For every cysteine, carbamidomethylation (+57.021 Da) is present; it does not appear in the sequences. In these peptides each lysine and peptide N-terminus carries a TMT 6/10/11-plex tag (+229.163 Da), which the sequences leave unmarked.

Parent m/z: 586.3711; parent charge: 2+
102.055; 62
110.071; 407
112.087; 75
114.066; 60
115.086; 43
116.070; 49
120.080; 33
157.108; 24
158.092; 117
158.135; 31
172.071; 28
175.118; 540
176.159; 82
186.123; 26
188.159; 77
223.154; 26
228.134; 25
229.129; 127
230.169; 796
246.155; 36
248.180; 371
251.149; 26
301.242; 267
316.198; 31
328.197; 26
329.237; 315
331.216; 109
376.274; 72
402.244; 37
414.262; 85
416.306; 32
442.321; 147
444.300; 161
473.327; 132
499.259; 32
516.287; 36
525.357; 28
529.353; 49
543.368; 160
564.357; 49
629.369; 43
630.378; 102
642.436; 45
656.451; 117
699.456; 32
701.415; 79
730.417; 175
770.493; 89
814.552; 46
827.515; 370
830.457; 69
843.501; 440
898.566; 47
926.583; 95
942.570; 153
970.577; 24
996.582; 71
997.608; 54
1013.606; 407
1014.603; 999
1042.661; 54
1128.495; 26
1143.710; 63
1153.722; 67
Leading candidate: VLTLNGVAR
Assignment confidence: very strong
PTMs: only the fixed ones
Theoretical neutral mass: 1170.7287 Da
Error: -0.9 ppm
Cleavages seen: 8 of 8
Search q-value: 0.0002
Species: Nematostella vectensis
Order not shown by the fragments: none
Interpreted peaks: 112.087 -> imm R-NH3; 157.108 -> y1-H2O; 158.092 -> y1-NH3; 175.118 -> y1; 228.134 -> int(GVA); 229.129 -> y2-NH3; 230.169 -> cleaved tag; 246.155 -> y2; 301.242 -> a1; 328.197 -> y3-NH3; 329.237 -> b1; 402.244 -> y4; 442.321 -> b2; 499.259 -> y5-NH3; 516.287 -> y5; 525.357 -> b3-H2O; 543.368 -> b3; 629.369 -> y6; 656.451 -> b4; 730.417 -> y7; 770.493 -> b5; 827.515 -> b6; 843.501 -> y8; 926.583 -> b7

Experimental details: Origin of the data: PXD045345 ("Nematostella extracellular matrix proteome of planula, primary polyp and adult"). The sample was obtained from Nematostella vectensis. Sample conditions: material: decellularized mesoglea (extracellular matrix). Digest: trypsin. Acquired on Q Exactive.